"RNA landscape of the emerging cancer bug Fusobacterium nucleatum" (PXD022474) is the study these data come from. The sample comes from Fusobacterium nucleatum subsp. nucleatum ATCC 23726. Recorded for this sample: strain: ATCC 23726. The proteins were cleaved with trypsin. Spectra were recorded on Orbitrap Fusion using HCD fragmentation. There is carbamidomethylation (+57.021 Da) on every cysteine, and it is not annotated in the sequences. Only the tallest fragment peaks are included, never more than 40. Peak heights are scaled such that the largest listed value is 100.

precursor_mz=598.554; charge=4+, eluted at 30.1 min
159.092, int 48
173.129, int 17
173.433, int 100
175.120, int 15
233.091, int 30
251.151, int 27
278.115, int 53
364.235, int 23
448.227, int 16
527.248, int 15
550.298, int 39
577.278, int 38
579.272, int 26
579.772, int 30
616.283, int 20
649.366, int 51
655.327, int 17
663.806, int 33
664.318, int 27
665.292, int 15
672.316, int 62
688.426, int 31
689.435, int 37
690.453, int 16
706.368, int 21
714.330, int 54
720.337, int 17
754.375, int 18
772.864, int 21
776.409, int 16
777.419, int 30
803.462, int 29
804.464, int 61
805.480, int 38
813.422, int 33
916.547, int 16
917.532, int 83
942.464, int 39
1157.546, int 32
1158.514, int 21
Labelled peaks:
mz,ion
175.120,y_1
448.227,y_3
577.278,y_4
714.330,y_5
942.464,y_7
1157.546,y_9
579.272,y_9++
672.316,y_10++
251.151,b_2
364.235,b_3
550.298,b_5
649.366,b_6
777.419,b_7
527.248,y_8-NH3++
663.806,y_10-NH3++
720.337,y_11-NH3++
159.092,Imm-W
579.772,y_9++ iso1
ID: LHIGEVQASIWSQEVHEICR [0.99]
Explained intensity: 45%
Bond coverage: 12 of 19
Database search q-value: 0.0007
Source protein: Aspartate--ammonia ligase (asnA, P58824)
Protein positions: 301-320
Order not fixed by the main ion series: L1-H2, G4-E5, A8-I10, S12-Q13, E14-V15, I18-C19